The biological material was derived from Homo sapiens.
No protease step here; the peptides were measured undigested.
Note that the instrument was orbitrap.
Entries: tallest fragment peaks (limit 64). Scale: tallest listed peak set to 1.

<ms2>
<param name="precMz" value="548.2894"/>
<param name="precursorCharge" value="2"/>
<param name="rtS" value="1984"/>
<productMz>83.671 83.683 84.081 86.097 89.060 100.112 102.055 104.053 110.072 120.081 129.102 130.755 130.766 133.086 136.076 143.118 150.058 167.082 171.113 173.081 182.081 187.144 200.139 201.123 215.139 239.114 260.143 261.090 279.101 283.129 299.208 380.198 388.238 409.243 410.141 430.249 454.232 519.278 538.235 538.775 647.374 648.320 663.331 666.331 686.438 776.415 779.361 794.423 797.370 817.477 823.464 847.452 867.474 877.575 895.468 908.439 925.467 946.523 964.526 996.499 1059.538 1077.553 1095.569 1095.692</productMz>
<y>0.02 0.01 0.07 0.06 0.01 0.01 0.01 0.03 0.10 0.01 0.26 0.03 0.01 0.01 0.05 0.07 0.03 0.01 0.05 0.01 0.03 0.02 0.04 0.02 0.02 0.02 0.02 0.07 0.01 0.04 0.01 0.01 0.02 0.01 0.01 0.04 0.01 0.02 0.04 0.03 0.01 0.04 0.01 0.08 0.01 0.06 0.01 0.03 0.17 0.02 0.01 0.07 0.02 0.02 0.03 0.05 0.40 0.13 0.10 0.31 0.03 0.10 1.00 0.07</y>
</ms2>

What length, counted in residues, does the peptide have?
It contains 9 residues.

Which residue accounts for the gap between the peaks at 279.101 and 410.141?
Delta = 131.040; match: methionine (M) (residue mass 131.040).

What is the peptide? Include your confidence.
- VAKMKKMEM [99%]

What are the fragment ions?
1095.569 [precursor], 925.467 [y7], 996.499 [y8], 797.370 [y6], 946.523 [b8], 666.331 [y5], 143.118 [a2], 261.090 [y2-H2O], 84.081 [immonium K-NH3], 908.439 [y7-NH3], 171.113 [b2], 538.235 [y4], 430.249 [b4], 648.320 [y5-H2O], 150.058 [y1], 104.053 [immonium M], 817.477 [b7], 388.238 [internal-KMK], 519.278 [internal-MKKM], 279.101 [y2], 410.141 [y3], 299.208 [b3], 686.438 [b6], 102.055 [immonium E], 779.361 [y6-H2O], 409.243 [b7^2+], 454.232 [y7-H2O^2+]

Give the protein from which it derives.
Septin-7 (SEPTIN7, Q16181), residues 347 to 355.

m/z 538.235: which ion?
m/z 538.235 is labelled y4, which refers to the last 4 residues (KMEM), charge 1+.

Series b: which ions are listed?
b2, b3, b4, b6, b7 and b8.